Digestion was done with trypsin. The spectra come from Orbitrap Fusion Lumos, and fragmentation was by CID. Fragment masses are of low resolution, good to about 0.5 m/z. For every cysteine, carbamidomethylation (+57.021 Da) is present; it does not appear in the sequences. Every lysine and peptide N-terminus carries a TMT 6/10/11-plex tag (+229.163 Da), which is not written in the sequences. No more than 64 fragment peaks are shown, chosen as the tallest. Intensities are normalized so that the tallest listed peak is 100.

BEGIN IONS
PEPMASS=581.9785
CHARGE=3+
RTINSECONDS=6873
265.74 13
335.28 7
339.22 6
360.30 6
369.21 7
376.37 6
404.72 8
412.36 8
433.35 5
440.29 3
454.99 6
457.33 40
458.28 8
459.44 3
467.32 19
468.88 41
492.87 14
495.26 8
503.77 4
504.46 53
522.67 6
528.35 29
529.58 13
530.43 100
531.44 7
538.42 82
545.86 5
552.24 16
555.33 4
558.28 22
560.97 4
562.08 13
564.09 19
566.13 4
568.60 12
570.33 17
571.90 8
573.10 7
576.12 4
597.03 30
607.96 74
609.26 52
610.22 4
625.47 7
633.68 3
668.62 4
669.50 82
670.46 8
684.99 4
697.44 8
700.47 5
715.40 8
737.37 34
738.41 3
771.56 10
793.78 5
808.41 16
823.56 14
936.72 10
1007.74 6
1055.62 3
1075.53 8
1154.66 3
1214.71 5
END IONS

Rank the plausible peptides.
VLQVPGLAQGGCCR (98%)

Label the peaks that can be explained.
- 335.28: y_2 +CR
- 495.26: y_3 +C
- 552.24: y_4 +G
- 609.26: y_5 +G
- 737.37: y_6 +Q
- 369.21: y_6²⁺
- 808.41: y_7 +A
- 404.72: y_7²⁺
- 1075.53: y_10 +PGL
- 538.42: y_10²⁺
- 570.33: b_3 +VLQ
- 669.50: b_4 +V
- 823.56: b_6 +PG
- 412.36: b_6²⁺
- 936.72: b_7 +L
- 468.88: b_7²⁺
- 1007.74: b_8 +A
- 504.46: b_8²⁺
- 568.60: b_9²⁺ +Q
- 597.03: b_10²⁺ +G
- 625.47: b_11²⁺ +G
- 610.22: y_5+i
- 670.46: b_4+i
- 738.41: y_6+i

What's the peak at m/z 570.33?
Ion: b_3. m/z: 570.33. Corresponds to the first 3 residues (VLQ), charge 1+.

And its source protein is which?
Zinc finger protein with KRAB and SCAN domains 4 (ZKSCAN4, Q969J2), residues 191 to 204.

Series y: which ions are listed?
y2, y3, y4, y5, y6, y7 and y10.

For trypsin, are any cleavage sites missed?
No, none.